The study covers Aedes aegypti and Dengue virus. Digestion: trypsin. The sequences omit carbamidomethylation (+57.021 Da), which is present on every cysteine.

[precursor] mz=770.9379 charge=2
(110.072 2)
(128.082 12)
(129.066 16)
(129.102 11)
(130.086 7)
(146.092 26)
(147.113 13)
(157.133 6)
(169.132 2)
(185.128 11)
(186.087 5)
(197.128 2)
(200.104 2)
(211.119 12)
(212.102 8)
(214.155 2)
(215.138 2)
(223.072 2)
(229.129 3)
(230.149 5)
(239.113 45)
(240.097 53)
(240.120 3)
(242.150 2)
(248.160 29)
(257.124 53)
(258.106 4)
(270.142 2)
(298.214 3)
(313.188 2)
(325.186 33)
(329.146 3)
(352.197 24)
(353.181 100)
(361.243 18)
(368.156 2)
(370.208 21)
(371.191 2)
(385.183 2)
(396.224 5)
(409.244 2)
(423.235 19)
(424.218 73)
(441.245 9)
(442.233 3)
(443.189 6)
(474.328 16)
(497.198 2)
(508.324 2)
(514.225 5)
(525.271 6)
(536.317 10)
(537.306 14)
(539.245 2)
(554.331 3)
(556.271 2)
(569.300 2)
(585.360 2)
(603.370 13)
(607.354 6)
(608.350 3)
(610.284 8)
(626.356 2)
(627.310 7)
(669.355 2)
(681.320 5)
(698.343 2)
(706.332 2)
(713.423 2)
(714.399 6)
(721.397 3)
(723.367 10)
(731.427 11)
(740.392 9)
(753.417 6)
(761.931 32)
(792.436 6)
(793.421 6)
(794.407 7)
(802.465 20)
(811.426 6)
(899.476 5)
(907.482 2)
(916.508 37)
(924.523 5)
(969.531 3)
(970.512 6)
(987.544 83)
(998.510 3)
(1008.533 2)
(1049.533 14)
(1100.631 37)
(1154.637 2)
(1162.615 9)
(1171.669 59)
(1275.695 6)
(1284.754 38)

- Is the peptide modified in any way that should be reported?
  No, none to report.

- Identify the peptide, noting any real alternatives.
  QQIALANAQELLTK
P(correct): 99%

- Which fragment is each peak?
  y1 147.113
y2 248.160
y3 361.243
y4 474.328
y5 603.370
y6 731.427
y7 802.465
y8 916.508
y9 987.544
y10 1100.631
y11 1171.669
y12 1284.754
b2 257.124
b3 370.208
b4 441.245
b5 554.331
y1-H2O 129.102
y1-NH3 130.086
y2-H2O 230.149
y5-H2O 585.360
y6-H2O 713.423
y6-NH3 714.399
y8-NH3 899.476
y9-H2O 969.531
y9-NH3 970.512
y11-NH3 1154.637
b2-H2O 239.113
b2-NH3 240.097
b3-H2O 352.197
b3-NH3 353.181
b4-H2O 423.235
b4-NH3 424.218
b5-H2O 536.317
b5-NH3 537.306
b6-H2O 607.354
b7-H2O 721.397
b8-H2O 792.436
b8-NH3 793.421
b10-H2O 1049.533
b11-H2O 1162.615
b12-H2O 1275.695
a2 229.129
precursor-H2O(2+) 761.931
int(IA-CO) 157.133
int(IA) 185.128
int(AN) 186.087
int(LT-H2O) 197.128
int(AQ) 200.104
int(QI-CO) 214.155
int(LT) 215.138
int(QI) 242.150
int(QE) 258.106
int(IAL) 298.214
int(QIA) 313.188
int(AQE) 329.146
int(QEL) 371.191
int(ANAQ) 385.183
int(NAQE) 443.189

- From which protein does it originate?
  Mitochondrial import inner membrane translocase subunit (AaeL_AAEL008128, Q16ZP9, Aedes aegypti), residues 22 to 35.